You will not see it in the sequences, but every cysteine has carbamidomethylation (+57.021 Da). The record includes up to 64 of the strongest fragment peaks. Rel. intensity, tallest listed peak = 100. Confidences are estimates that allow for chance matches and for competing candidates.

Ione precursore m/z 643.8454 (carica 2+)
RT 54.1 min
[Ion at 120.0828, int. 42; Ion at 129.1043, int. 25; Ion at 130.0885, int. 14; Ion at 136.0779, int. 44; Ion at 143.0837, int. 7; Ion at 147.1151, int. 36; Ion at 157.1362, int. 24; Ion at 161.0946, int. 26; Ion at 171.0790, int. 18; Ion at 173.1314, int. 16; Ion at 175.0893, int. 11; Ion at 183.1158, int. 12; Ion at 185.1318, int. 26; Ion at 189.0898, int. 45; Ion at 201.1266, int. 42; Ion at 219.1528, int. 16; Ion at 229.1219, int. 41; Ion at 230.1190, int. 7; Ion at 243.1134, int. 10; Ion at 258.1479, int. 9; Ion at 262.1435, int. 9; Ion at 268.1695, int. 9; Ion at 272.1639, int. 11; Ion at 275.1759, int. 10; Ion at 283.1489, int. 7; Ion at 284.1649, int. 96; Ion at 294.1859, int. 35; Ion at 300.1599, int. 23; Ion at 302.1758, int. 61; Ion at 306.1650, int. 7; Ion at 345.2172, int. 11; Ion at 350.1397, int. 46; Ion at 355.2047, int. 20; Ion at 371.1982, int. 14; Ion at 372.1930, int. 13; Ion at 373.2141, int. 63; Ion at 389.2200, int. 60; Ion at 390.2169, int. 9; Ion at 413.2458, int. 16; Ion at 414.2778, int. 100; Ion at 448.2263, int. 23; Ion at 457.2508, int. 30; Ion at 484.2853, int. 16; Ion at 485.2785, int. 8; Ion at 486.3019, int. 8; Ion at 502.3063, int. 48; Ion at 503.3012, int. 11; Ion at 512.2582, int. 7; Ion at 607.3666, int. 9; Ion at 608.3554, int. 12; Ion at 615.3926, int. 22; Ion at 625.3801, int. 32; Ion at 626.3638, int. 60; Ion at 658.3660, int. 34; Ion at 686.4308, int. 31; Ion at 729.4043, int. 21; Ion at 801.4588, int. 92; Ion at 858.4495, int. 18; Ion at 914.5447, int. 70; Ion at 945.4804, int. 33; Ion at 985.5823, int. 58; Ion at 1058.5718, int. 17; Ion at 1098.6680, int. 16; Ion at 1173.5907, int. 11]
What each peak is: 147.1151 [y1], 262.1435 [y2], 448.2263 [y3], 658.3660 [y5], 729.4043 [y6], 858.4495 [y7], 945.4804 [y8], 1058.5718 [y9], 1173.5907 [y10], 229.1219 [b2], 129.1043 [y1-H2O], 130.0885 [y1-NH3], 201.1266 [a2]
Putative peptide: LDLSEAPIWDK
Probability correct: 99%
Next best: none close
Mods: none
Elemental formula: C59H91N13O19
Theoretical neutral mass: 1285.6554 Da
Precursor error: +16.2 ppm
Share of listed intensity explained: 18%
Bond coverage: 9 of 10
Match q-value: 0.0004
Taxon: Brochothrix thermosphacta
Precursor neutral mass: 1285.676 Da
Order not shown by the fragments: P7-I8
Apparently also in the isolation window: TSLAIDAIINQK [z=2] - 189.0898 [b2], 275.1759 [y2], 302.1758 [b3], 373.2141 [b4], 389.2200 [y3], 486.3019 [b5], 502.3063 [y4], 615.3926 [y5], 686.4308 [y6], 801.4588 [y7], 914.5447 [y8], 985.5823 [y9], 1098.6680 [y10]

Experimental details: Conditions of this sample: material: bacterial cells; medium: meat simulation medium; time: exponential growth phase. Proteins were proteolysed with trypsin. Mass spectrometer Q Exactive HF-X, fragmentation HCD.